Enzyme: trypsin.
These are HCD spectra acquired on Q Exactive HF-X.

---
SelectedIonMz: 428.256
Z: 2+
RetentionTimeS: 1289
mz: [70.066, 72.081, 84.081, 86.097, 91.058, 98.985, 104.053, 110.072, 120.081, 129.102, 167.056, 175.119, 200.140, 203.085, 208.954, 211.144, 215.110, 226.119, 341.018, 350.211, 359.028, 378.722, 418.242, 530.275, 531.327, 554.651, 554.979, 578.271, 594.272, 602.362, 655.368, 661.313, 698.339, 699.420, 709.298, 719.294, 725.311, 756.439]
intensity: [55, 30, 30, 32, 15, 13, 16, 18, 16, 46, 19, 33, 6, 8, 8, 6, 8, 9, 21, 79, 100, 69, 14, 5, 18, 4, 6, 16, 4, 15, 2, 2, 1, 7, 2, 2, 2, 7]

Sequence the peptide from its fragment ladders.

The 2+ precursor ion, m/z 428.256, has neutral mass 854.497 Da.

The y series is read from the C-terminus and starts from water plus a proton (19.018):
y1 175.119: +156.101 = R
y3 418.242: +243.123 = tentatively D + K, or R + S, order unknown
y4 531.327: +113.085 = L/I
y5 602.362: +71.035 = A
y6 699.420: +97.058 = P
y7 756.439: +57.019 = G
Subtract the last y ion from the whole peptide (MH+): 99.07 = V

Reading, N- to C-terminus: VGPAL[243.123]R (unresolved stretches are given as masses). Each L may be isoleucine.

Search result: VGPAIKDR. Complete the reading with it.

243.123: KD, 243.122 by calculation
Its calculated mass is 854.497 Da, and the precursor gives 854.497.

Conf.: confident, 99%
Fragment assignments: 70.066 = imm. P, 72.081 = imm. V, 84.081 = imm. K-NH3, 86.097 = imm. L/I, 129.102 = a2, 175.119 = y1, 226.119 = internal GPA, 350.211 = y6++, 378.722 = y7++, 418.242 = y3, 531.327 = y4, 602.362 = y5, 699.420 = y6, 756.439 = y7